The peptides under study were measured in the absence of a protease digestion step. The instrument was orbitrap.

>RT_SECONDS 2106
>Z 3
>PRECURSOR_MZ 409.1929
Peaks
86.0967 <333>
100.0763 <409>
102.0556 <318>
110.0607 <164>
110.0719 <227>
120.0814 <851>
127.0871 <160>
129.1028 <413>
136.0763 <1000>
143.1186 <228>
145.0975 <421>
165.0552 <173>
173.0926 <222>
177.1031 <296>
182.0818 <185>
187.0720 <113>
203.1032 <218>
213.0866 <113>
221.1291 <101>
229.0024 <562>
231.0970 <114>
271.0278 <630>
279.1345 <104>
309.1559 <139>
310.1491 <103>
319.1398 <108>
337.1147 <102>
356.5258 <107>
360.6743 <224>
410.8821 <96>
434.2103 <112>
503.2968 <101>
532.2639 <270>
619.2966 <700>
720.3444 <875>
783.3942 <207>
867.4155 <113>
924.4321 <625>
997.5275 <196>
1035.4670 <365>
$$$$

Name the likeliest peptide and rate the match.
#1 ATEGFTSGRHY [almost certain]

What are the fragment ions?
* 102.0556 = imm. E
* 110.0719 = imm. H
* 120.0814 = imm. F
* 136.0763 = imm. Y
* 145.0975 = a2
* 173.0926 = b2
* 182.0818 = y1
* 187.0720 = internal EG
* 203.1032 = internal TE-CO
* 213.0866 = internal TE-H2O
* 231.0970 = internal TE
* 310.1491 = y5(2+)
* 319.1398 = y2
* 360.6743 = y6(2+)
* 434.2103 = y7(2+)
* 532.2639 = y4
* 619.2966 = y5
* 720.3444 = y6
* 867.4155 = y7
* 924.4321 = y8
* 1035.4670 = y9-H2O